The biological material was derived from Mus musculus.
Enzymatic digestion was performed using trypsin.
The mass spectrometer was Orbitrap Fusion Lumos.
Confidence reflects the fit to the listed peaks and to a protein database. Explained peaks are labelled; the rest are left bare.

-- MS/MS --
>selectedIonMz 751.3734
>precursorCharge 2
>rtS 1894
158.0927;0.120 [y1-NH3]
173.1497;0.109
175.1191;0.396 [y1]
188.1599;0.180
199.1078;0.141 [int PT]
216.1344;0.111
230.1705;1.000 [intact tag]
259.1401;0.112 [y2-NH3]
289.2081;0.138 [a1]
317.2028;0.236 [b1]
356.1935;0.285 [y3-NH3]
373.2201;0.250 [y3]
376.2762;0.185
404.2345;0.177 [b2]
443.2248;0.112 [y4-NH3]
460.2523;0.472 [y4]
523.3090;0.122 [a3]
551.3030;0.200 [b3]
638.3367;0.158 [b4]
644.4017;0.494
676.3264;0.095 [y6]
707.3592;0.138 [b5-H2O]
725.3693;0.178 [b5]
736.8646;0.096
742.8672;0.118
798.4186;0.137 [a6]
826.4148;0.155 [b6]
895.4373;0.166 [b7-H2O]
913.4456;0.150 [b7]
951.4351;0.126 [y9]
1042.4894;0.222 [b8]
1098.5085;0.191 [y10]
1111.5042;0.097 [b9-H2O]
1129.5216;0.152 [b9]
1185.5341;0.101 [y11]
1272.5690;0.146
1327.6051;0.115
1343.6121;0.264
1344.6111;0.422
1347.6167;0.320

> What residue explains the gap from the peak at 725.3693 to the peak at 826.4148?
Observed 101.0455, residue mass 101.0477, matched to threonine (T).

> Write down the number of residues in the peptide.
12 residues.

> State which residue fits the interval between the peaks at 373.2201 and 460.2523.
The spacing of 87.0322 matches serine (S), whose residue mass is 87.0320.

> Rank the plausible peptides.
[TMT6plex]-SSFSSTSESPTR (almost certain)

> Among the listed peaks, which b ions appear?
b1, b2, b3, b4, b5, b6, b7, b8 and b9.

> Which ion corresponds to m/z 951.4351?
At m/z 951.4351: y9, corresponding to the last 9 residues (SSTSESPTR), charge 1+.